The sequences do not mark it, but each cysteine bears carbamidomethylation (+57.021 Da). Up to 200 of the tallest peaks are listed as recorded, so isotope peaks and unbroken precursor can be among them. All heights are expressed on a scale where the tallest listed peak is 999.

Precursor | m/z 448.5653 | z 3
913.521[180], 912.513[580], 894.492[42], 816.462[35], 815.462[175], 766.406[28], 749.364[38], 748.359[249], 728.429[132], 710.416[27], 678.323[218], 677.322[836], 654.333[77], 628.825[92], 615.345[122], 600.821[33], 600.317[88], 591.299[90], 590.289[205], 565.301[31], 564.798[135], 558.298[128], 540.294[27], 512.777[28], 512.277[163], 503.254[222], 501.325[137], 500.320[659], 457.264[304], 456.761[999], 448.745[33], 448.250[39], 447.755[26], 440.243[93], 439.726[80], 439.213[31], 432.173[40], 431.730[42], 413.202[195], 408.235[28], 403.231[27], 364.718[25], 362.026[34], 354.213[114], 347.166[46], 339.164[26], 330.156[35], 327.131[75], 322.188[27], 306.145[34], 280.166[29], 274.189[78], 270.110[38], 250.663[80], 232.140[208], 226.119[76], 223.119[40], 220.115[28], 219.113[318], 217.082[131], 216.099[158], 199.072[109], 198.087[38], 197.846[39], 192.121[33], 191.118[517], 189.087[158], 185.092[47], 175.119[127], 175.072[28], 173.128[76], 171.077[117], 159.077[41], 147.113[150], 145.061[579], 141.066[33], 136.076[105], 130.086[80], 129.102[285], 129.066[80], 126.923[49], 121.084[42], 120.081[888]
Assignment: SGASEPSLDPQKK
P(correct): 99%
Other contenders: n/a
Mods: none
Precursor mass error: +0.9 ppm
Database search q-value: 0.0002
Species: Stylophora pistillata
Fragment ions:
147.11: y1
500.32: y4
250.66: y4++
615.35: y5
728.43: y6
364.72: y6++
815.46: y7
408.24: y7++
912.51: y8
456.76: y8++
564.80: y10++
600.32: y11++
628.83: y12++
145.06: b2
216.10: b3
432.17: b5
129.10: y1-H2O
130.09: y1-NH3
710.42: y6-H2O
512.28: y9-H2O++
198.09: b3-H2O
590.29: b12-H2O++
129.07: internal GA
141.07: internal AS-H2O
159.08: internal AS
185.09: internal PS
189.09: internal SE-CO
199.07: internal SE-H2O
217.08: internal SE
226.12: internal PQ
354.21: internal PQK
413.20: internal PSLD
457.26: y8++ M+1
501.33: y4 M+1
512.78: y9-H2O++ M+1
565.30: y10++ M+1
600.82: y11++ M+1
816.46: y7 M+1
913.52: y8 M+1
Probably mixed in: FASSGVDGR (2+, m/z 448.22): y1 175.12, b2 219.11, y2 232.14, b3 306.15, y3 347.17, y5 503.25, y7 677.32, y8 748.36

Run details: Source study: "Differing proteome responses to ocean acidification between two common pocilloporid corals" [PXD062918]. The sample analysed here came from Stylophora pistillata. Sample details: material: whole body tissue; treatment: seawater pCO2 ~940 ppm; time: 62 days; medium: seawater at 28 C; method: Q Exactive HF, label-free. Digestion: trypsin. Frag. method: HCD.